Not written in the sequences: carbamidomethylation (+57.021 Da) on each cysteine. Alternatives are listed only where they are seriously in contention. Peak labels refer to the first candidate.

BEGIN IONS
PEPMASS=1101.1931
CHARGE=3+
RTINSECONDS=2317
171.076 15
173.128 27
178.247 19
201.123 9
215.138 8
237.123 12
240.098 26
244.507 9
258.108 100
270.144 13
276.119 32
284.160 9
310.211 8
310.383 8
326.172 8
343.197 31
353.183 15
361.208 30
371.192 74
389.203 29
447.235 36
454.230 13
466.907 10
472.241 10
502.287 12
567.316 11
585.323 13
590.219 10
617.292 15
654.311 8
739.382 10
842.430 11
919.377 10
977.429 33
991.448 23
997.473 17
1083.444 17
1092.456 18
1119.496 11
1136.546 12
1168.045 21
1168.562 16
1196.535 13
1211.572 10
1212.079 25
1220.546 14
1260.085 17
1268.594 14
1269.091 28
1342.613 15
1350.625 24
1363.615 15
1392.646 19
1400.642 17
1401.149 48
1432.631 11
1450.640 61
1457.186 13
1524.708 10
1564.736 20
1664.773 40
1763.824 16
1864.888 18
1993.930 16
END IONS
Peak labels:
447.235,y3
977.429,y8
1092.456,y9
1220.546,y10
1363.615,y11
1450.640,y12
1664.773,y14
1763.824,y15
1864.888,y16
1993.930,y17
997.473,y17++
1168.045,y21++
1211.572,y22++
1268.594,y23++
1400.642,y25++
1457.186,y26++
276.119,b3
389.203,b4
502.287,b5
1432.631,y12-H2O
1260.085,y23-NH3++
171.076,b2-H2O
258.108,b3-H2O
371.192,b4-H2O
585.323,b6-H2O
361.208,a4
173.128,int SI-CO
201.123,int SI
215.138,int IT
1212.079,y22++ iso1
1269.091,y23++ iso1
1401.149,y25++ iso1
Top candidate: TSSIITYNSGNAVETVTISE(+14.02)KDGQETDHYK
Confidence in the match: 0.90
Modifications: methylation on E20 | Monoisotopic mass: 3300.5634 Da | Precursor error: -1.8 ppm | Share of listed intensity explained: 65% | Backbone bonds with an ion: 16 of 29 | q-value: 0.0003 | Precursor neutral mass: 3300.557 Da

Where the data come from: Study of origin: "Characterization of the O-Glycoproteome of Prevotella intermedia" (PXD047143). In terms of species, the sample is from Prevotella intermedia ATCC 25611 = DSM 20706. Sample conditions: strain: ATCC 25611. Protease for the digest: trypsin. MS instrument: Orbitrap Fusion Lumos.